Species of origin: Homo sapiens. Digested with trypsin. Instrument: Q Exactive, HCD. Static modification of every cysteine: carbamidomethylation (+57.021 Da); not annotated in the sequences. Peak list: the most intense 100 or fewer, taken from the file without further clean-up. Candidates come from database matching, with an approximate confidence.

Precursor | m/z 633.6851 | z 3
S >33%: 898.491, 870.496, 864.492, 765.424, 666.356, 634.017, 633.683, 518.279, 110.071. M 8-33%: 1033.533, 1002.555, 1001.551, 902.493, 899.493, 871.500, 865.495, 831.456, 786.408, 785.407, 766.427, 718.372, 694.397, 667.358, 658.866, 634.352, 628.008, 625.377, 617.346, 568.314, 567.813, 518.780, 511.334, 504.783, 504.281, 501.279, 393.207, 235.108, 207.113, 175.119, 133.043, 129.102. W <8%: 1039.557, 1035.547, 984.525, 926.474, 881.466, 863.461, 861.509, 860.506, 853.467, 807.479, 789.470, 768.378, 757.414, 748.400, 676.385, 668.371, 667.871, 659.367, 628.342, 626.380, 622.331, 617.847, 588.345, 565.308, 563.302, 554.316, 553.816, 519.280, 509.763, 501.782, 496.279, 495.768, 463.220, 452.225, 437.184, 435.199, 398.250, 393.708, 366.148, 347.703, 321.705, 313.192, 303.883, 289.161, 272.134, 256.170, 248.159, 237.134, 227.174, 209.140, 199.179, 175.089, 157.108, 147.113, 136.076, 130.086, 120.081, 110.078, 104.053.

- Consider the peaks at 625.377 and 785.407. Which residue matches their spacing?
  The difference is 160.030, which corresponds to cysteine (C) with carbamidomethylation, residue mass 160.031.

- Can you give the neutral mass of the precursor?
  1898.033 Da, where the mass equals 3 times (m/z − 1.00728).

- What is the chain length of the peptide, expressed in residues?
  15 residues.

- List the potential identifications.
  RQLLNCLHVVTLYNR
ID confidence: almost certain

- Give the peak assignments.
  H immonium: 110.07
C(cam) immonium: 133.04
Y immonium: 136.08
y1-H2O: 157.11
y1: 175.12
internal LL-CO: 199.18
internal HV-CO: 209.14
internal LL: 227.17
internal HV: 237.13
b4 2+: 256.17
y2-NH3: 272.13
y2: 289.16
b5 2+: 313.19
b6 2+: 393.21
b6 2+ M+1: 393.71
b3: 398.25
y3-NH3: 435.20
y3: 452.23
y8 2+: 501.28
y8 2+ M+1: 501.78
b8-NH3 2+: 509.76
b4: 511.33
b8 2+: 518.28
b8 2+ M+1: 518.78
b8 2+ M+2: 519.28
y4: 565.31
b9 2+: 567.81
b9 2+ M+1: 568.31
b10 2+: 617.35
b10 2+ M+1: 617.85
b5: 625.38
b5 M+1: 626.38
precursor-NH3 3+: 628.01
precursor-NH3 3+ M+1: 628.34
precursor 3+: 633.68
precursor 3+ M+1: 634.02
precursor 3+ M+2: 634.35
b11-H2O 2+: 658.87
b11-H2O 2+ M+1: 659.37
y5: 666.36
y5 M+1: 667.36
b11 2+: 667.87
b11 2+ M+1: 668.37
y6-NH3: 748.40
a6: 757.41
y6: 765.42
y6 M+1: 766.43
b6-NH3: 768.38
b6: 785.41
b6 M+1: 786.41
y14-NH3 2+: 863.46
y7: 864.49
y7 M+1: 865.50
a7: 870.50
a7 M+1: 871.50
b7-NH3: 881.47
b7: 898.49
b7 M+1: 899.49
y8-NH3: 984.53
y8: 1001.55
y8 M+1: 1002.56
b8: 1035.55

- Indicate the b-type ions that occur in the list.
  b3, b4, b5, b6, b7, b8, b9, b10 and b11.

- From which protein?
  Glycogen phosphorylase, brain form (PYGB, P11216), residues 576 to 590.